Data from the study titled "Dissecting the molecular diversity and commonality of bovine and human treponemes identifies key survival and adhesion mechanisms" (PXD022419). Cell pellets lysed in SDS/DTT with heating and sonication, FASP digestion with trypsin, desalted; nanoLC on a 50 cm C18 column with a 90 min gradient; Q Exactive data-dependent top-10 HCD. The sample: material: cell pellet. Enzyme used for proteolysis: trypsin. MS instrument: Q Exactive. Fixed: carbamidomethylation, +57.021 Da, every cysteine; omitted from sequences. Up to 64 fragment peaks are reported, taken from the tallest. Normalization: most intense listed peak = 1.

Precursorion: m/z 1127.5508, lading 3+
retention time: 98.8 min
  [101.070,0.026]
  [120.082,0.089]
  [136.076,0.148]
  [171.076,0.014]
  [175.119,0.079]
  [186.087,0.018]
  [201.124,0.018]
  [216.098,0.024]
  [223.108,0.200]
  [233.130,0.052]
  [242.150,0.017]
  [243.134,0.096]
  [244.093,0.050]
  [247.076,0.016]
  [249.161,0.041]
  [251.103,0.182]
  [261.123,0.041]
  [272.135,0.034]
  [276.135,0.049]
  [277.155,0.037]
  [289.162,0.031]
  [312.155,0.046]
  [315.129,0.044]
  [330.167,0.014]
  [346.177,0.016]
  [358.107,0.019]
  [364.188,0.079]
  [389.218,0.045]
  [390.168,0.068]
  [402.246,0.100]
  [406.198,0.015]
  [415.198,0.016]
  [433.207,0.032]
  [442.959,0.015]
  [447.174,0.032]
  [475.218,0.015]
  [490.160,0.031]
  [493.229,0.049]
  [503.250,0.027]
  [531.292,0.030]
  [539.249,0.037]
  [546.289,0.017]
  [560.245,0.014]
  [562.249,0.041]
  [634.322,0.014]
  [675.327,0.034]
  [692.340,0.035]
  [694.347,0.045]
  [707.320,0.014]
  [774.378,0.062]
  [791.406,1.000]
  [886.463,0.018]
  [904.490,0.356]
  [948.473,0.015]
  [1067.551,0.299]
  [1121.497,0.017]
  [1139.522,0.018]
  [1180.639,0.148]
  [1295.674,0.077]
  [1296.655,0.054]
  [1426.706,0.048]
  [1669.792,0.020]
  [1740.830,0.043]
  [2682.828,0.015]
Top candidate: SYLESISTEELFQLANEMDLYLPYELNR
Chance of being right: 99%
Other candidates: none
Chemical formula: C152H230N34O51S
Mass error: +4.0 ppm
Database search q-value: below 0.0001
Protein match: DUF4912 domain-containing protein (FUT82_06125, A0A0B7GQR7)
Protein positions: 6-33
Observed mass: 3379.631 Da
Peak annotations:
101.070: Q immonium
120.082: F immonium
136.076: Y immonium
175.119: y1+
186.087: AN internal
201.124: SI internal
216.098: NE-CO internal
223.108: a2+
233.130: PY-CO internal
242.150: QL internal
243.134: LE internal
244.093: NE internal
247.076: MD internal
249.161: YL-CO internal
251.103: b2+
261.123: PY internal
272.135: y2-NH3+
276.135: FQ internal
277.155: YL internal
289.162: y2+
312.155: LES-H2O internal
315.129: ANE internal
330.167: LES internal
346.177: b3-H2O+
364.188: b3+
389.218: LFQ internal
390.168: PYE internal
402.246: y3+
406.198: YLE internal
447.174: STEE internal
475.218: b4-H2O+
490.160: NEMD internal
493.229: b4+
503.250: LPYE internal
531.292: y4+
562.249: b5-H2O+
694.347: y5+
774.378: y6-NH3+
791.406: y6+
904.490: y7+
1067.551: y8+
1121.497: b10-H2O+
1139.522: b10+
1180.639: y9+
1295.674: y10+
1426.706: y11+
1669.792: y13+
1740.830: y14+